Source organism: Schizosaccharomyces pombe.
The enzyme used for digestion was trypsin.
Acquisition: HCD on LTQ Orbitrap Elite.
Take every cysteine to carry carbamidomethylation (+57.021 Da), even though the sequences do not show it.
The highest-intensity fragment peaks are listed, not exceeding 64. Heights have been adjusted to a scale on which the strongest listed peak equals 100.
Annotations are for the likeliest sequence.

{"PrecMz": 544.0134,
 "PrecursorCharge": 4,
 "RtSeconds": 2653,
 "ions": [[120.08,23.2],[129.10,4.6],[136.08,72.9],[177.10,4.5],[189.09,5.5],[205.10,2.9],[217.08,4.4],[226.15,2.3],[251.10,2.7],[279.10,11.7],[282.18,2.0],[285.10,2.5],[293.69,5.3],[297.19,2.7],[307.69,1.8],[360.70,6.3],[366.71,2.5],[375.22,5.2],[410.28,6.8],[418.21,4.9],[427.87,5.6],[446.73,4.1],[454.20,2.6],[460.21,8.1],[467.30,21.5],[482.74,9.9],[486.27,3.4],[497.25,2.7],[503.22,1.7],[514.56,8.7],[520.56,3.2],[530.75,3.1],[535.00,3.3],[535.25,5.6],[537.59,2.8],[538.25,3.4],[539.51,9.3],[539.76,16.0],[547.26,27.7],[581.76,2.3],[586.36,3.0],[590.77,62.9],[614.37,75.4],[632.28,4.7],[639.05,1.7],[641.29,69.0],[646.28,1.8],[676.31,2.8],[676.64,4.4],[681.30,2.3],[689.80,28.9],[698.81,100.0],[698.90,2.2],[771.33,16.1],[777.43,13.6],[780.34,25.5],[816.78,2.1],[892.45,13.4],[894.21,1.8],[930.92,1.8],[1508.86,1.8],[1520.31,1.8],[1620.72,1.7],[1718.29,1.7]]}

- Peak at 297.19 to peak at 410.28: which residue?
  The spacing of 113.09 matches leucine or isoleucine (L/I), whose residue mass is 113.08.

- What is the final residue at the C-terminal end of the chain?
  Arginine (R).

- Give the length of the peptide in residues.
  18 residues in total.

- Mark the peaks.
  360.70 (y5^2+) | 418.21 (y6^2+ +D) | 482.74 (y7^2+ +E) | 547.26 (y8^2+ +E) | 590.77 (y9^2+ +S) | 641.29 (y10^2+ +T) | 427.87 (y10^3+) | 698.81 (y11^2+ +D) | 780.34 (y12^2+ +Y) | 520.56 (y12^3+) | 226.15 (b2 +KP) | 297.19 (b3 +A) | 410.28 (b4 +I) | 467.30 (b5 +G) | 614.37 (b6 +F) | 307.69 (b6^2+) | 777.43 (b7 +Y) | 892.45 (b8 +D) | 446.73 (b8^2+) | 497.25 (b9^2+ +T) | 538.25 (y8-H2O^2+) | 581.76 (y9-H2O^2+) | 632.28 (y10-H2O^2+) | 689.80 (y11-H2O^2+) | 771.33 (y12-H2O^2+) | 539.51 (prec-H2O^4+) | 539.76 (prec-NH3^4+) | 177.10 (int(GF-CO)) | 189.09 (int(TS)) | 205.10 (int(GF)) | 217.08 (int(DT)) | 251.10 (int(YD-CO)) | 279.10 (int(YD)) | 282.18 (int(PAI)) | 486.27 (int(PAIGF)) | 120.08 (imm. F) | 136.08 (imm. Y)

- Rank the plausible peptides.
  KPAIGFYDTSEEDRQNFR
Chance of being right: 99%

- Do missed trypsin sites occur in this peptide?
  The chain stayed uncut after R14, which makes 1.